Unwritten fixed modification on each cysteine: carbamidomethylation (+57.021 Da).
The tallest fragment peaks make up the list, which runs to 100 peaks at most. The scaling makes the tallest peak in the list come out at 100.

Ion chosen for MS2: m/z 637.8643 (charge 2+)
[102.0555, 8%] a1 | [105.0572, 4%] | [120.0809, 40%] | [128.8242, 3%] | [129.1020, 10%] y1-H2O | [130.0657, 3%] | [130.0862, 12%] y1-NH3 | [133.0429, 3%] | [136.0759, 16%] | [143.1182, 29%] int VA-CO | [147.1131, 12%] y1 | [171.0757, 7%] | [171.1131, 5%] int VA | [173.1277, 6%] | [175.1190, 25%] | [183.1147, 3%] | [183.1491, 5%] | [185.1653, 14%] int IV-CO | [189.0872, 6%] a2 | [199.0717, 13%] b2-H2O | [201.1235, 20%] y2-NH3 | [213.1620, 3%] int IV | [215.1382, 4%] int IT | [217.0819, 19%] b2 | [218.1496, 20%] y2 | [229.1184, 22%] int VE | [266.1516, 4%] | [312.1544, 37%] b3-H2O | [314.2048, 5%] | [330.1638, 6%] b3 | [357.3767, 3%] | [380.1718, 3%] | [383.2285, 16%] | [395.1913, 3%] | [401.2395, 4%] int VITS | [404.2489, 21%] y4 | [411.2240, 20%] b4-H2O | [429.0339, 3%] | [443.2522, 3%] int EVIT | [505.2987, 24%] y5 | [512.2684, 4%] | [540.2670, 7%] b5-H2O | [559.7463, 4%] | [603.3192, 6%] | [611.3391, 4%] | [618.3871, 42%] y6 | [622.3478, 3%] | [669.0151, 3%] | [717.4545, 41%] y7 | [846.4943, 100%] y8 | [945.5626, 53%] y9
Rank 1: ESIVEVITSVAK - 99%
Molecular formula: C56H99N13O20
Mass error: +0.9 ppm
Matched intensity: 76%
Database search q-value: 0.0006

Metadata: Species of origin: Trypanosoma brucei. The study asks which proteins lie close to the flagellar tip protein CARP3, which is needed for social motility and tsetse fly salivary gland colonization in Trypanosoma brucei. Peptides were generated by digestion with trypsin. Spectrometer: Q Exactive. Processing: isotope clusters collapsed and converted to charge 1; other peaks left as measured.